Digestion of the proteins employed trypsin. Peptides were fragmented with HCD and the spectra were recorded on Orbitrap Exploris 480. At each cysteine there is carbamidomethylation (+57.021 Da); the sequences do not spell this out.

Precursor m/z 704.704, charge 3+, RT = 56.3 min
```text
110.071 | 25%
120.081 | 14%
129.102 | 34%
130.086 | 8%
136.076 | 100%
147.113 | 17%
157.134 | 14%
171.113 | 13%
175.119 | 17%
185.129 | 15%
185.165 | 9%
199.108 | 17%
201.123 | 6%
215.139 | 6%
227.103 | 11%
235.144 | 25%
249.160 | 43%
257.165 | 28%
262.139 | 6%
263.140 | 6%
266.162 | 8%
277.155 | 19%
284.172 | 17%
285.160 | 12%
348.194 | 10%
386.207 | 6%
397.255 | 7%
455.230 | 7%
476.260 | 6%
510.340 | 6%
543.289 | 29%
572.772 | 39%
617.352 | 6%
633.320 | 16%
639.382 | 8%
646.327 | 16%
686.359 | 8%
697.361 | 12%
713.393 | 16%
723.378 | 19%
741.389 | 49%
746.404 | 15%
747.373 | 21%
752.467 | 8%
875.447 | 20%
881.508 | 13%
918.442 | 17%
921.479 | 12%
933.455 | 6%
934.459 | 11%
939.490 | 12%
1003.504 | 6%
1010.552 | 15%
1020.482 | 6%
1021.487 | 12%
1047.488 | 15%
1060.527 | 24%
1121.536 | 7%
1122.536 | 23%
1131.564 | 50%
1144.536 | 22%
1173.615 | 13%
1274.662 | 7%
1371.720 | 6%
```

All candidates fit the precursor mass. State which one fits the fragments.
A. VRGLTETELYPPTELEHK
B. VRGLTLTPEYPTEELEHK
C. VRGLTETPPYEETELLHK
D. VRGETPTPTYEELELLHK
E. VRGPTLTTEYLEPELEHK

D, namely VRGETPTPTYEELELLHK. Tally of matched b and y ions: 2 for A, 2 for B, 6 for C, 15 for D and 2 for E.

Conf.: 99%
Assigned peaks: immonium H (110.071); b2-NH3++ (120.081); y1-H2O (129.102); y1-NH3 (130.086); immonium Y (136.076); y1 (147.113); b5-H2O++ (263.140); y2-H2O (266.162); y2 (284.172); y3 (397.255); y4 (510.340); b5 (543.289); y5 (639.382); y11++ (686.359); a7 (713.393); b7-H2O (723.378); b7 (741.389); y6 (752.467); y7 (881.508); b9-H2O (921.479); b9 (939.490); y8 (1010.552); y9 (1173.615); y10 (1274.662); y11 (1371.720)